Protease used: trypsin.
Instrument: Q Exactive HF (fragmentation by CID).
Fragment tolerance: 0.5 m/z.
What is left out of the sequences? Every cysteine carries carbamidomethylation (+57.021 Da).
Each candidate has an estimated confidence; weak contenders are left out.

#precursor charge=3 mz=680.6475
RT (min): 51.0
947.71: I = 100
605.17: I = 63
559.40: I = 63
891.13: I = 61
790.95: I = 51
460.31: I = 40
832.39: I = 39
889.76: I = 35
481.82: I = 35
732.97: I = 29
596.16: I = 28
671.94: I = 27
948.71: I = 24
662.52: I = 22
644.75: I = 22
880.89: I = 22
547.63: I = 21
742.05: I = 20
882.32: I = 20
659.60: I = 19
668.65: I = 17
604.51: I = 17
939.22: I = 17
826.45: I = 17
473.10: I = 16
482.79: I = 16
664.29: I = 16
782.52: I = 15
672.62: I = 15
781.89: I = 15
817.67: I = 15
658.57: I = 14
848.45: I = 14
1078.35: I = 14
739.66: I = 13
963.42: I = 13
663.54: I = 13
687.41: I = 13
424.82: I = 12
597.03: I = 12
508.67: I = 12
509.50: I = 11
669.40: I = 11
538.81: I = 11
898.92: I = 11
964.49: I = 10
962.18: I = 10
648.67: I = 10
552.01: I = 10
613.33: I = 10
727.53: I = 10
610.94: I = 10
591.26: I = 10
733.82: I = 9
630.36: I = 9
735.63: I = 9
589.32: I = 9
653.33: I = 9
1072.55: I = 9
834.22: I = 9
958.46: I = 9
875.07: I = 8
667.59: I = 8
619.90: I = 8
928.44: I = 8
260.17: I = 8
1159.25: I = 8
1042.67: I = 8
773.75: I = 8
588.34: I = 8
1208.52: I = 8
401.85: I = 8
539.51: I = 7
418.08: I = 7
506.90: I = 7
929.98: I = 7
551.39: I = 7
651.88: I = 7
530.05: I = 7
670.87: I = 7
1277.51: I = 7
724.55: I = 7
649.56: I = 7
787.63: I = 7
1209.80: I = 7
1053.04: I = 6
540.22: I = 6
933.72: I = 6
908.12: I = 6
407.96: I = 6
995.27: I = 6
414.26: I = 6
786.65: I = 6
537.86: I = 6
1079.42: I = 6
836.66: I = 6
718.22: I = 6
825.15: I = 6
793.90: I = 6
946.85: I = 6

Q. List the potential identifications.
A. {"M(ox)DNSRDLNMDCIVAEIK": "99%"}

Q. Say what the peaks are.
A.
260.17	y2
424.82	b7^2+
460.31	y4
481.82	b8^2+
547.63	b9^2+
559.40	y5
605.17	b10^2+
653.33	y11^2+
672.62	y6
718.22	b6-NH3
790.95	b13^2+
826.45	b14^2+
832.39	y7 or y14^2+
848.45	b7
889.76	y15^2+
891.13	b15^2+
947.71	b16^2+ or y8
1208.52	b10

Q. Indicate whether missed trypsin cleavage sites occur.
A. Cleavage did not occur after R5; the total is 1.